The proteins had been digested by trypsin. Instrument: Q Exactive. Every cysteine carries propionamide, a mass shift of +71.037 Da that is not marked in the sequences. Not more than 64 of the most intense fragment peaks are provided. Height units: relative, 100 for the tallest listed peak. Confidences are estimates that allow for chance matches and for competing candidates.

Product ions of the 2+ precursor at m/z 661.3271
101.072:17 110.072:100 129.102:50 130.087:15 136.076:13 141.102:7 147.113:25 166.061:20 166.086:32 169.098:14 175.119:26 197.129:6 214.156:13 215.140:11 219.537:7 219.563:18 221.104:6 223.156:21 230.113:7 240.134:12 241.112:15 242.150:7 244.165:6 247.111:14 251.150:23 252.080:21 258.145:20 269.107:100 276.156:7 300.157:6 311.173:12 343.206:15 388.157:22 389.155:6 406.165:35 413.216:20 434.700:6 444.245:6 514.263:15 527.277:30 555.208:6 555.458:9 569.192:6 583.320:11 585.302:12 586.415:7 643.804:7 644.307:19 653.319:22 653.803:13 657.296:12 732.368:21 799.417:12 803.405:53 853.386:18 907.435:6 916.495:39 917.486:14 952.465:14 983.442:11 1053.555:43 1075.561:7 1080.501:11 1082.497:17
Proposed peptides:
- MHHIAFATHEK [very strong]
Mods: none
Elemental formula: C59H88N18O15S
Error: -0.1 ppm
Explained intensity: 56%
Backbone bonds with an ion: 9 of 10
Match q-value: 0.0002
Residues the ladder does not order: M1-H2
Labelled peaks: 110.072 -> imm. H | 129.102 -> y1-H2O | 130.087 -> y1-NH3 | 147.113 -> y1 | 223.156 -> HI-CO internal | 241.112 -> a2 | 251.150 -> HI internal | 258.145 -> y2-H2O | 269.107 -> b2 | 276.156 -> y2 | 388.157 -> b3-H2O | 406.165 -> b3 | 413.216 -> y3 | 514.263 -> y4 | 527.277 -> y9(2+) | 585.302 -> y5 | 732.368 -> y6 | 803.405 -> y7 | 916.495 -> y8 | 1053.555 -> y9